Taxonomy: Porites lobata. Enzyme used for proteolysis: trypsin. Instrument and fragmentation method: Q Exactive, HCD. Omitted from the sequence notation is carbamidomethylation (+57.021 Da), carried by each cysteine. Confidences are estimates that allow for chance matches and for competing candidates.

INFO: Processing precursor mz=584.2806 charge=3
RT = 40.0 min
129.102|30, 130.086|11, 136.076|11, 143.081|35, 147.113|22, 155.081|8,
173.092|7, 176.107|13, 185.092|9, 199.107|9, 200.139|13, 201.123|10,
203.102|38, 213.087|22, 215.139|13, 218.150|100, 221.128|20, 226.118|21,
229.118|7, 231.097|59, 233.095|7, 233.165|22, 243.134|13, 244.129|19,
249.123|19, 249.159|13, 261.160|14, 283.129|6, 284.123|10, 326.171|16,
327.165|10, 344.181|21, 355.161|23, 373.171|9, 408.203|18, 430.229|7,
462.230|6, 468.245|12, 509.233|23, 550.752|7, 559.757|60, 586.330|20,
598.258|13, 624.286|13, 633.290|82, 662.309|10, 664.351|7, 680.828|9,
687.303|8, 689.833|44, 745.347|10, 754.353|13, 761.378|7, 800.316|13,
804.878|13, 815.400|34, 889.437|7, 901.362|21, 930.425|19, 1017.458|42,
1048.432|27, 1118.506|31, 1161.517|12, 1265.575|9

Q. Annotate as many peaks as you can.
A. {"y1 +K": 147.113, "y10": 1017.458, "y10^2": 509.233, "y11 +T": 1118.506, "y11^2": 559.757, "y12 +F": 1265.575, "y12^2": 633.290, "y13^2 +L": 689.833, "y14^2 +E": 754.353, "y15^2 +T": 804.878, "b2 +AA": 143.081, "b3 +T": 244.129, "b4 +E": 373.171, "y1-H2O": 129.102, "y1-NH3": 130.086, "y11-H2O^2": 550.752, "y12-H2O^2": 624.286, "y13-H2O^2": 680.828, "y14-H2O^2": 745.347, "b3-H2O": 226.118, "b4-H2O": 355.161, "b5-H2O": 468.245, "int AT-H2O": 155.081, "int AT": 173.092, "int PD-CO": 185.092, "int TT": 203.102, "int PD": 213.087, "int EL-CO": 215.139, "int FT-CO": 221.128, "int TE": 231.097, "int LF-CO": 233.165, "int EL": 243.134, "int FT": 249.123, "int LF": 261.160, "int TEL-H2O": 326.171, "int TEL": 344.181}

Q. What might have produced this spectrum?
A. AATELFTTDGGDRPDGK
Probability: 0.99